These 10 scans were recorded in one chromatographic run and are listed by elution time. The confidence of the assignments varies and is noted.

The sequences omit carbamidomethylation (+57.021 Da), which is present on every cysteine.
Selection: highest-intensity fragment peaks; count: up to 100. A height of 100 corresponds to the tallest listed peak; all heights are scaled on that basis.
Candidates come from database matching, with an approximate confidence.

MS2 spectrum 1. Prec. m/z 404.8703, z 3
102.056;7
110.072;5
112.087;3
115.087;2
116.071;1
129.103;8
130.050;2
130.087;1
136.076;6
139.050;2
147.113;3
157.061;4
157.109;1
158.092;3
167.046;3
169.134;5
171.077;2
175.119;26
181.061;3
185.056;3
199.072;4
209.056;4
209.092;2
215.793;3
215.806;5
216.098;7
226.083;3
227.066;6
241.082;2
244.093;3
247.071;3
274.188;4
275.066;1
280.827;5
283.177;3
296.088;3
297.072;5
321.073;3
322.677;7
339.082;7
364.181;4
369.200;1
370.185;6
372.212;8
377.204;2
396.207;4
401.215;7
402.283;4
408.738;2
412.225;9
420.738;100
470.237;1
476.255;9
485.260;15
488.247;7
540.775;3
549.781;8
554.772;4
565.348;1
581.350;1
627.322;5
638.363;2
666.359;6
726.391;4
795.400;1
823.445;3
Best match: NEEPVRSPER (prob. 99%)
Formula: C49H81N17O19 | Order not shown by the fragments: P8-E9
Assignments:
102.056  imm(E)
112.087  imm(R-NH3)
157.109  y1-H2O
158.092  y1-NH3
175.119  y1
216.098  a2
226.083  b2-H2O
227.066  b2-NH3
244.093  b2
280.827  y7^3
322.677  y5^2
372.212  y6^2
401.215  y3
412.225  y7-NH3^2
420.738  y7^2
470.237  y4-H2O
476.255  y8-H2O^2
485.260  y8^2
488.247  y4
540.775  y9-H2O^2
549.781  y9^2
627.322  y5-NH3
666.359  internal PVRSPE
726.391  y6-NH3
823.445  y7-NH3

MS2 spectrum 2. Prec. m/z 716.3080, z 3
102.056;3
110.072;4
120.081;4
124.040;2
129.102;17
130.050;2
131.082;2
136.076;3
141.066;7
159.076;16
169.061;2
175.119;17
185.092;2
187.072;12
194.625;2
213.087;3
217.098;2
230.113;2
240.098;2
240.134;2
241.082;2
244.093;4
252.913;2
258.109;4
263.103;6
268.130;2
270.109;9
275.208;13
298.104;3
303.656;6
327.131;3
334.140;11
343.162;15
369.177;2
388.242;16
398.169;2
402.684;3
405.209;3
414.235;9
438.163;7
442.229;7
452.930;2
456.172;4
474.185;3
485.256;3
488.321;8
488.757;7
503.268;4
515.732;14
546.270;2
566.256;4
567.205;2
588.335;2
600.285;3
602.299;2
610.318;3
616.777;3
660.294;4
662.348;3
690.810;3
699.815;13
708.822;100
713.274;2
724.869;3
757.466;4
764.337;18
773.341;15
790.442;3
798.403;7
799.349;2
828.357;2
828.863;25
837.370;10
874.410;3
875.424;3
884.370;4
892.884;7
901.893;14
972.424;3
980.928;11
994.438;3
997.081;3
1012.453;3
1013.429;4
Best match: GEGTEQEPSTTPEADDDGRR (prob. 99%)
Formula: C83H131N27O40 | Order not shown by the fragments: G1-E2, P12-E13, A14-D16, G18-R19
Assignments:
102.056  imm(E)
159.076  a2
169.061  b2-H2O
175.119  y1
185.092  internal PS
187.072  b2
194.625  y3^2
230.113  internal EQ-CO
240.098  internal EQ-H2O
244.093  b3
258.109  internal EQ
327.131  b4-H2O
388.242  y3
402.684  y7^2
456.172  b5-H2O
474.185  b5
485.256  y4-H2O
503.268  y4
515.732  y9^2
566.256  y10^2
600.285  y5-H2O
616.777  y11^2
660.294  y12^2
699.815  y13-H2O^2
708.822  y13^2
713.274  b7-H2O
764.337  y14-H2O^2
773.341  y14^2
828.357  y15-H2O^2
828.863  y15-NH3^2
837.370  y15^2
892.884  y16-H2O^2
901.893  y16^2
972.424  y18-NH3^2
980.928  y18^2
1012.453  y9-H2O
1013.429  y9-NH3

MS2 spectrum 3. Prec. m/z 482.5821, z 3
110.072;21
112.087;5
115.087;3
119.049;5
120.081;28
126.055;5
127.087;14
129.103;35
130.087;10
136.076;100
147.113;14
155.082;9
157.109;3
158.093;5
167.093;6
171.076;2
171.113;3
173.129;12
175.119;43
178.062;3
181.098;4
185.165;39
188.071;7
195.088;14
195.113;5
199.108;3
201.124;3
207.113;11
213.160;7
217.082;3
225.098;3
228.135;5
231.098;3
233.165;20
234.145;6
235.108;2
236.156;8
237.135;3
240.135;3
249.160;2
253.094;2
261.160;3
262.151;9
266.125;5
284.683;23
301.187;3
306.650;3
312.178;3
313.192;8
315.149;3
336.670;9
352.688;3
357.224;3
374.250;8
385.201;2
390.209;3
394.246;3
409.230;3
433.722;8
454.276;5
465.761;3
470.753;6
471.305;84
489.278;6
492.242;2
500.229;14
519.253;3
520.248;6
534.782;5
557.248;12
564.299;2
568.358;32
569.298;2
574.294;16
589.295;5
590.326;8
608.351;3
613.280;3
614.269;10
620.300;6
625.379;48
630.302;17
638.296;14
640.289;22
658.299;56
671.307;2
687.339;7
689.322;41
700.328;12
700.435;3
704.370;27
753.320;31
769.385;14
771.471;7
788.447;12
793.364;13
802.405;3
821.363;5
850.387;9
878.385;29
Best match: RPMDGTYGPPAKR (prob. 99%)
Formula: C62H100N20O18S | Order not shown by the fragments: R1-M3, A11-K12
Assignments:
112.087  imm(R-NH3)
127.087  internal GP-CO
136.076  imm(Y)
155.082  internal GP
157.109  y1-H2O
158.093  y1-NH3
175.119  y1
195.113  internal PP
236.156  y4^2
237.135  b2-NH3
284.683  y5^2
313.192  y6^2
357.224  y3-NH3
374.250  y3
385.201  b3
394.246  internal PPAK
454.276  y4-NH3
471.305  y4
500.229  b4
557.248  b5
568.358  y5
608.351  y6-NH3
625.379  y6
630.302  a6
640.289  b6-H2O
658.299  b6
788.447  y7
793.364  a7
821.363  b7
850.387  a8
878.385  b8

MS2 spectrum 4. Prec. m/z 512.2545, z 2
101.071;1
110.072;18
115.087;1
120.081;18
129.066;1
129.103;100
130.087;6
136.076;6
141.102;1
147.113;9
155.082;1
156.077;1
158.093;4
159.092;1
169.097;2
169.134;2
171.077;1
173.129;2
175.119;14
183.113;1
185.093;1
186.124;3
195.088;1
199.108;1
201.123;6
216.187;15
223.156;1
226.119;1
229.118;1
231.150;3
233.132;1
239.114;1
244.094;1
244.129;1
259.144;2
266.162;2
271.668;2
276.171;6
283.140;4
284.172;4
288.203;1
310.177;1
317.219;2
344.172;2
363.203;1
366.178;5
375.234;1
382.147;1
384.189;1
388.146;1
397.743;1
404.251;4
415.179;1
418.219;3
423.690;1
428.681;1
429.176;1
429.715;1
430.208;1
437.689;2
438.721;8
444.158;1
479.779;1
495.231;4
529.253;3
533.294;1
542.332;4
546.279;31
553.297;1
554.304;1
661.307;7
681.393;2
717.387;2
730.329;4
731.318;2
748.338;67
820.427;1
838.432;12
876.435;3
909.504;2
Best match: FKSDQGWR (prob. 99%)
Formula: C46H66N14O13 | Order not shown by the fragments: G6-W7
Assignments:
101.071  imm(Q)
120.081  imm(F)
158.093  y1-NH3
159.092  imm(W)
175.119  y1
244.094  internal DQ
259.144  b2-NH3
276.171  b2
344.172  y2-NH3
363.203  b3
388.146  internal SDQG
418.219  y3
429.715  y7-H2O^2
430.208  y7-NH3^2
438.721  y7^2
529.253  y4-NH3
546.279  y4
661.307  y5
730.329  y6-H2O
731.318  y6-NH3
748.338  y6
876.435  y7

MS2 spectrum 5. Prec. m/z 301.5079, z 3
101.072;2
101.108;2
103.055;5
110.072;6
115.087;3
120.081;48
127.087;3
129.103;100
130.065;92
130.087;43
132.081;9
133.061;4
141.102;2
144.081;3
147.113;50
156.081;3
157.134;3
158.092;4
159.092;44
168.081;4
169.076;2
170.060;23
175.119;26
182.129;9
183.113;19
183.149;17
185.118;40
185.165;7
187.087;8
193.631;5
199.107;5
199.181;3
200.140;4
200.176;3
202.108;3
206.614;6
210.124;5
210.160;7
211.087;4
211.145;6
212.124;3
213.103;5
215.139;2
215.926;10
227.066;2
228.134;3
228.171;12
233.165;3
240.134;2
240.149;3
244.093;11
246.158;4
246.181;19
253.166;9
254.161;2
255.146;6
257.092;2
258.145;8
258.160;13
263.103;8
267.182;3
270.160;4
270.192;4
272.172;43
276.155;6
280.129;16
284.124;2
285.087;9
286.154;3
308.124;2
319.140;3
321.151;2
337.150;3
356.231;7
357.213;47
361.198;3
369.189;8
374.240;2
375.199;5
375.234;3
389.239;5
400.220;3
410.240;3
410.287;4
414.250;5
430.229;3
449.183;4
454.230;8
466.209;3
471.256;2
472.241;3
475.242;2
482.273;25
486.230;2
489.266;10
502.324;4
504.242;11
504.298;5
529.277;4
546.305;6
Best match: KVWDQVK (prob. 95%)
Formula: C42H67N11O11 | Order not shown by the fragments: K1-V2
Assignments:
101.072  imm(Q)
101.108  a1
129.103  y1-H2O
130.087  y1-NH3
147.113  y1
159.092  imm(W)
200.176  a2
210.160  b2-H2O
211.145  b2-NH3
228.171  b2
246.181  y2
356.231  y3-H2O
357.213  y3-NH3
374.240  y3
414.250  b3
471.256  y4-H2O
472.241  y4-NH3
489.266  y4
529.277  b4

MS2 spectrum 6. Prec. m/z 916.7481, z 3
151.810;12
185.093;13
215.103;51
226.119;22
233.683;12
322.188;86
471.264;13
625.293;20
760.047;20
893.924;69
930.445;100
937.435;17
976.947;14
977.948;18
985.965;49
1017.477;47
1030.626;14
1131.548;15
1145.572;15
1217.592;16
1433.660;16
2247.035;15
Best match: VDSSTNSSPSPQQSESLSPAHTSDFR (prob. 90%)
Formula: C112H174N34O47 | Order not shown by the fragments: V1-D2, S3-S8, P11-Q13, S14-E15, S16-L17, P19-H21, T22-D24, F25-R26
Assignments:
185.093  internal SP
215.103  b2
226.119  internal PQ
322.188  y2
625.293  y5
893.924  y16^2
930.445  y8
937.435  y17^2
985.965  y18^2
1017.477  y9
1217.592  y11
1433.660  y13

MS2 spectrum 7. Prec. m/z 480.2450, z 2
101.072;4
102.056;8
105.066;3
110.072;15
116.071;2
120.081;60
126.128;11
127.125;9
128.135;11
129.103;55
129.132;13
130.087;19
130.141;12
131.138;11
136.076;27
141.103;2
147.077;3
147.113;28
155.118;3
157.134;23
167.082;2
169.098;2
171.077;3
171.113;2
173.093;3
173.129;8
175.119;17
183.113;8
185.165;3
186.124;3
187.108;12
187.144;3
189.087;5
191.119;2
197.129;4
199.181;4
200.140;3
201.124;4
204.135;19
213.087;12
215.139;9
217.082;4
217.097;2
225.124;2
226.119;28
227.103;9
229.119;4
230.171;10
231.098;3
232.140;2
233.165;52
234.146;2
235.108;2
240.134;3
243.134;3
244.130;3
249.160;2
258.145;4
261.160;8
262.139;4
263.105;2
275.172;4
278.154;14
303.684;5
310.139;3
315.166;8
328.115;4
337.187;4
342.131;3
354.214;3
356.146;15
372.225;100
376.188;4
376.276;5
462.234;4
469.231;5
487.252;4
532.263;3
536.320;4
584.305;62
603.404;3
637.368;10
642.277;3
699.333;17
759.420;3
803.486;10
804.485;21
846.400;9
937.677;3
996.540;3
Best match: LFDPDPQK (prob. 99%)
Formula: C44H66N10O14 | Order not shown by the fragments: none
Assignments:
101.072  imm(Q)
120.081  imm(F)
129.103  y1-H2O
130.087  y1-NH3
147.113  y1
233.165  a2
244.130  y4^2
258.145  y2-NH3
261.160  b2
275.172  y2
310.139  internal PDP
328.115  internal DPD
354.214  y3-H2O
372.225  y3
376.188  b3
487.252  y4
584.305  y5
699.333  y6
846.400  y7

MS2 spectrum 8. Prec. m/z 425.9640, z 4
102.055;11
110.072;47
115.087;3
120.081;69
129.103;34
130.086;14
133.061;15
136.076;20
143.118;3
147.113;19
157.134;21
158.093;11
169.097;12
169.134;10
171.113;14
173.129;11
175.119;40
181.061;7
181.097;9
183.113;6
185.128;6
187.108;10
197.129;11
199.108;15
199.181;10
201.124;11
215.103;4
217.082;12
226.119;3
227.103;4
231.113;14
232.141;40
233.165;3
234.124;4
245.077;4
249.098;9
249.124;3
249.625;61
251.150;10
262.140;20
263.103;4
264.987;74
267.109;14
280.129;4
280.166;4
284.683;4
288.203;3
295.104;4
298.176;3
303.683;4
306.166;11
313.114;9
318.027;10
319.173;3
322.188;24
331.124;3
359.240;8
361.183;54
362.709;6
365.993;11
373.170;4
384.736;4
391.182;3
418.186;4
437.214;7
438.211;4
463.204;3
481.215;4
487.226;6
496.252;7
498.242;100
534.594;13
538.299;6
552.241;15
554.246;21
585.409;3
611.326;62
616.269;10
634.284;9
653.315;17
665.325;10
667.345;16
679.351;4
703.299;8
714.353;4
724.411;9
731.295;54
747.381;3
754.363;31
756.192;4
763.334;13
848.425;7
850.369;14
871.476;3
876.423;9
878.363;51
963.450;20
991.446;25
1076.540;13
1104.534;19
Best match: VDENRSEFLLHEGR (prob. 99%)
Formula: C72H113N23O25 | Order not shown by the fragments: N4-E7
Assignments:
102.055  imm(E)
110.072  imm(H)
120.081  imm(F)
158.093  y1-NH3
175.119  y1
181.097  y3^2
187.108  a2
215.103  b2
232.141  y2
249.625  y4^2
306.166  y5^2
361.183  y3
362.709  y6^2
437.214  internal LHEG
481.215  y4-NH3
487.226  internal ENRS
496.252  y12^3
498.242  y4
534.594  y13^3
611.326  y5
679.351  y11^2
724.411  y6
871.476  y7

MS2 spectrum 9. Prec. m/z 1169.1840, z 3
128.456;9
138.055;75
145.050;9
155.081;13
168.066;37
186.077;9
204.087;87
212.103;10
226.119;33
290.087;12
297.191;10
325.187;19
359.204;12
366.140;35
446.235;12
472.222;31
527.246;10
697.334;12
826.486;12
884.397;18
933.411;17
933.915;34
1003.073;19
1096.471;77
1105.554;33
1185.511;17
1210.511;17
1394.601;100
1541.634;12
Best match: TEPGIGPEGNM[+15.9949]STGAPQPNLM[+15.9949]PSNPDSGMYSPSR (prob. 60%); or something else (prob. 40%)
Assignments:
226.119  internal GAP
325.187  internal PNL
359.204  y3
446.235  y4
472.222  internal PNLM[+15.9949]
697.334  internal PQPNLM[+15.9949]
884.397  y8
933.411  y17^2
933.915  y17^2 isotope
1096.471  y10
1210.511  y11
1394.601  y13
1541.634  y14

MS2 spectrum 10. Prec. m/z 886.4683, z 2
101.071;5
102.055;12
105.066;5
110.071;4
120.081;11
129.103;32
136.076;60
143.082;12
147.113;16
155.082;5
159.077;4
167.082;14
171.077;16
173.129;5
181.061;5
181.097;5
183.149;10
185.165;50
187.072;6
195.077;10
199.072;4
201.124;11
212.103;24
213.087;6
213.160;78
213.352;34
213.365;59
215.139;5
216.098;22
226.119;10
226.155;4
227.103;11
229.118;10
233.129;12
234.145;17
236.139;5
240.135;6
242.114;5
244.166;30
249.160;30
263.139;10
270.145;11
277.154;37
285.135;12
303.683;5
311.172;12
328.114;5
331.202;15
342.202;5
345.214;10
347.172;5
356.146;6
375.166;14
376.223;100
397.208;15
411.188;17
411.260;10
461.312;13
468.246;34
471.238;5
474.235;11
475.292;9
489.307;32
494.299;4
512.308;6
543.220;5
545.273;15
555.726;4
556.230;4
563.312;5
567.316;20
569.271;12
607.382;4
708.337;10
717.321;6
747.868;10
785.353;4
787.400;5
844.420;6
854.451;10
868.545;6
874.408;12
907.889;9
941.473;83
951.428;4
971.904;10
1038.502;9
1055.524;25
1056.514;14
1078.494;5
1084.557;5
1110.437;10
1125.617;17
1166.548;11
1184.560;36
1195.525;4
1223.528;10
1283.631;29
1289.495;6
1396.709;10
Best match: LVYLVENPGGYVAYSK (prob. 99%)
Formula: C84H126N18O24 | Order not shown by the fragments: L1-V2, G10-Y11
Assignments:
102.055  imm(E)
129.103  y1-H2O
136.076  imm(Y)
147.113  y1
155.082  internal PG
185.165  a2
201.124  internal VE-CO
212.103  internal NP
213.160  b2
229.118  internal VE
234.145  y2
249.160  internal YL-CO
263.139  internal VY
277.154  internal YL
342.202  internal LVE
375.166  internal PGGY
376.223  b3
397.208  y3
461.312  a4
468.246  y4
471.238  y9^2
474.235  internal PGGYV
475.292  internal VYLV
489.307  b4
545.273  internal PGGYVA
567.316  y5
787.400  y7
844.420  y8
941.473  y9
1055.524  y10
1166.548  y11-H2O
1184.560  y11
1283.631  y12
1396.709  y13

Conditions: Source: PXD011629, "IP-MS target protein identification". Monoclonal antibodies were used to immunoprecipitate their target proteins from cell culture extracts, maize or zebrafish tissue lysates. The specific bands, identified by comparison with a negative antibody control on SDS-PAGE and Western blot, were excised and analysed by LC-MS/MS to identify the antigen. The sample: material: SDS-PAGE gel band of immunoprecipitate; treatment: immunoprecipitation with monoclonal antibody; extract: antibody pull-down, in-gel digest. Digestion enzyme: trypsin. Ion dissociation was performed by HCD.